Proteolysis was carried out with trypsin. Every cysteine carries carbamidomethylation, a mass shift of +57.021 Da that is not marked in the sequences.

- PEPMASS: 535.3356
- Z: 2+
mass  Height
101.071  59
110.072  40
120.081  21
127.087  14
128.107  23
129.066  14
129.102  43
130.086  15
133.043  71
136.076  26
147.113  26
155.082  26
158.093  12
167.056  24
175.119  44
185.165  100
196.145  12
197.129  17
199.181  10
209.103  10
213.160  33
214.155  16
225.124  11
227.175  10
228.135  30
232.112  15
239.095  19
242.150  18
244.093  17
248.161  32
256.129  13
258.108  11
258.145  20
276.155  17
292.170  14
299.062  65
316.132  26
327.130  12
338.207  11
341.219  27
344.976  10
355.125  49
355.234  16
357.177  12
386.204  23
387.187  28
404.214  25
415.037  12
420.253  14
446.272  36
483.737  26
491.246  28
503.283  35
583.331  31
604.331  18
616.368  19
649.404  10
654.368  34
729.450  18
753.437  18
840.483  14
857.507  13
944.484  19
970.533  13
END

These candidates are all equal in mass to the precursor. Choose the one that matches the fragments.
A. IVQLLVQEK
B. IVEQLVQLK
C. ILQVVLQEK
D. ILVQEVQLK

Option A. A count of matched b and y ions gives 9 for A, 3 for B, 6 for C and 3 for D.

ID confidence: 99%
Peak labels:
101.071 imm. Q
129.102 y1-H2O
130.086 y1-NH3
147.113 y1
185.165 a2
213.160 b2
258.145 y2-H2O
276.155 y2
341.219 b3
355.234 int QLL
357.177 int VQE
386.204 y3-H2O
387.187 y3-NH3
404.214 y3
420.253 y7-H2O++
503.283 y4
616.368 y5
729.450 y6
840.483 y7-NH3
857.507 y7